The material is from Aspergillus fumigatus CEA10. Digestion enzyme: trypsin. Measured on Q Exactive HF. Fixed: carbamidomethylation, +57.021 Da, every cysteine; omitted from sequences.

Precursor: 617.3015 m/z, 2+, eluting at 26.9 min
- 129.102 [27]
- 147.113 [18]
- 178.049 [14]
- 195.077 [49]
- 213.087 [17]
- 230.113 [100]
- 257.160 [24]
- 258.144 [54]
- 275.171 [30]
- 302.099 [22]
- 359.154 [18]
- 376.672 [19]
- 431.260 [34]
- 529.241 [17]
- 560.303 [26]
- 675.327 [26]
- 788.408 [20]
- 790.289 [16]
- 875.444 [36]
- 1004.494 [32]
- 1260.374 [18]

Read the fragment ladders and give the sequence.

The precursor ion (m/z 617.3015, charge 2+) has a neutral mass of 1232.588 Da.

y series, read from the C-terminus, beginning at water plus a proton (19.018):
y1 147.113: +128.095 = K
y2 275.171: +128.058 = Q
y ion 431.260: +156.089 = a mass that would fit R, or G + V
y ion 560.303: +129.043 = E
y ion 675.327: +115.024 = D
y ion 788.408: +113.081 = L/I
y ion 875.444: +87.036 = S
y ion 1004.494: +129.050 = E
Going from the last y ion to the whole peptide (MH+): 229.10 = a mass that would fit Q + T

Starting from a proton (1.007), the b series reads from the N-terminus:
b2 230.113: +229.106 = a mass that would fit Q + T
b3 359.154: +129.041 = E

Reading, N- to C-terminus: [gap 229.106]ESLDE[gap 156.089]QK (unresolved stretches are given as masses). Mass does not tell L from I, so L stands for either.

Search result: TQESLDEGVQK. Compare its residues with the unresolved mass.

TQ accounts for the 229.106 gap (calc. 229.106).
GV accounts for the 156.089 gap (calc. 156.090).
Its calculated mass is 1232.588 Da, and the precursor gives 1232.588.

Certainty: firm, 99%
Peak assignments: {"y1": 147.113, "y2": 275.171, "y4": 431.260, "y5": 560.303, "y6": 675.327, "y7": 788.408, "y8": 875.444, "y9": 1004.494, "b2": 230.113, "b3": 359.154, "y1-H2O": 129.102, "y2-H2O": 257.160, "y2-NH3": 258.144, "b2-NH3": 213.087, "int. DEG": 302.099}